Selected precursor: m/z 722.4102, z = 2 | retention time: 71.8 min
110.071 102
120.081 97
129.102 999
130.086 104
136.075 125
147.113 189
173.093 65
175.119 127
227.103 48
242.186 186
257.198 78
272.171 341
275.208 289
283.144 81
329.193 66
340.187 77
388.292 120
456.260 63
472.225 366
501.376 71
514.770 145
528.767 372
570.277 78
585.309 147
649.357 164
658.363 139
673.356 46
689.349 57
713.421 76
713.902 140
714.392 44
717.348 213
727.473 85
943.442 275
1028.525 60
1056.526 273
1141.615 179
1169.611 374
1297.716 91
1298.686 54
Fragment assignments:
- y1, 147.113
- y2, 275.208
- y3, 388.292
- y4, 501.376
- y6, 727.473
- b4, 570.277
- b5, 717.348
- b7, 943.442
- b7^2+, 472.225
- b8, 1056.526
- b8^2+, 528.767
- b9, 1169.611
- b9^2+, 585.309
- b10, 1297.716
- b10^2+, 649.357
- y1-H2O, 129.102
- y1-NH3, 130.086
- y2-H2O, 257.198
- a5, 689.349
- a8, 1028.525
- a9, 1141.615
- precursor-NH3^2+, 713.902
- internal PE, 227.103
- internal LK, 242.186
- internal PEI, 340.187
- H immonium, 110.071
- F immonium, 120.081
Rank 1: FREHFPEILKK
Probability: 99%
Could also be: none found
Mods: none
Molecular formula: C69H106N18O16
Theoretical neutral mass: 1442.8034 Da
Share of listed intensity explained: 79%
Cleavages seen: 6 of 10
Measured neutral mass: 1442.806 Da
Order not fixed by the main ion series: F1-H4, P6-E7

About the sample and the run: The study's record names Homo sapiens and Mus musculus. The protease here was trypsin. Mass spectrometer used: Q Exactive.